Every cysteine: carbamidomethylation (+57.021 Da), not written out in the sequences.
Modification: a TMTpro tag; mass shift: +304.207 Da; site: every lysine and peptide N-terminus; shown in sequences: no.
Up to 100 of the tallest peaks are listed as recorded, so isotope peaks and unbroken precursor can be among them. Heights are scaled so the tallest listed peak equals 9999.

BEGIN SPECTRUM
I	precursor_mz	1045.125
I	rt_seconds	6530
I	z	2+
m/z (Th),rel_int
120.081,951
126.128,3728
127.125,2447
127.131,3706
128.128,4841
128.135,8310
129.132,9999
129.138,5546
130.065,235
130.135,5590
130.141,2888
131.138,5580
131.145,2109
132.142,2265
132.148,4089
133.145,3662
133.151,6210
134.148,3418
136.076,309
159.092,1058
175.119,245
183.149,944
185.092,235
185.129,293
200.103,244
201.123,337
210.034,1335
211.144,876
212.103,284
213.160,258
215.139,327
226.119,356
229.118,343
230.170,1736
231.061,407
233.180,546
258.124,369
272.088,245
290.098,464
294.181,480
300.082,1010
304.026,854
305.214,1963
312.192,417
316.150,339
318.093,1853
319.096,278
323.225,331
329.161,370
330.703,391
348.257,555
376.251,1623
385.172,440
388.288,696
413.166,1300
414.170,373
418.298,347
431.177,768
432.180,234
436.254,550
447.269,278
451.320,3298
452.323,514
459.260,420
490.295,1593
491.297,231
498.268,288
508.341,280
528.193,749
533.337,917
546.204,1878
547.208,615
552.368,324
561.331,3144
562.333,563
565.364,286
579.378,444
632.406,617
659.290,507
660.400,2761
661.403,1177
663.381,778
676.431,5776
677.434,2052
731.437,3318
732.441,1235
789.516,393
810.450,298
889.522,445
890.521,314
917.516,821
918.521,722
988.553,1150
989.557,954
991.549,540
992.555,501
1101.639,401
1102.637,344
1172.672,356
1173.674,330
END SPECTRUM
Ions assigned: 451.320 is y(1) +K; 579.378 is y(2) +Q; 676.431 is y(3) +P; 789.516 is y(4) +I; 376.251 is b(1) +A; 490.295 is b(2) +N; 561.331 is b(3) +A; 660.400 is b(4) +V; 731.437 is b(5) +A; 917.516 is b(6) +W; 988.553 is b(7) +A; 1101.639 is b(8) +L; 1172.672 is b(9) +A; 348.257 is a(1); 533.337 is a(3); 632.406 is a(4); 889.522 is a(6); 183.149 is int IP-CO; 185.129 is int AL; 200.103 is int AQ; 211.144 is int IP; 226.119 is int PQ; 258.124 is int AW; 329.161 is int AWA; 159.092 is imm(W); 305.214 is tag ion; 126.128 is reporter ion; 127.125 is reporter ion; 127.131 is reporter ion; 128.128 is reporter ion; 128.135 is reporter ion; 129.132 is reporter ion; 129.138 is reporter ion; 130.135 is reporter ion; 130.141 is reporter ion; 131.138 is reporter ion; 131.145 is reporter ion; 132.142 is reporter ion; 132.148 is reporter ion; 133.145 is reporter ion; 133.151 is reporter ion; 134.148 is reporter ion; 452.323 is y(1) 13C; 491.297 is b(2) 13C; 562.333 is b(3) 13C; 661.403 is b(4) 13C; 677.434 is y(3) 13C; 732.441 is b(5) 13C; 890.521 is a(6) 13C; 918.521 is b(6) 13C; 989.557 is b(7) 13C; 1102.637 is b(8) 13C; 1173.674 is b(9) 13C
Matches:
- ANAVAWALAQIPQK (99%)
Calculated monoisotopic mass: 2088.2341 Da
Matched intensity: 81%
Bond coverage: 13 of 13
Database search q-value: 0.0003
Protein match: UDP-glucuronosyltransferase (rCG_56957, A6JCQ0)
Protein positions: 322-335
Measured neutral mass: 2088.235 Da

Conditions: This sample is of Rattus norvegicus origin. The digesting enzyme was trypsin. Instrument and fragmentation method: Q Exactive HF, HCD.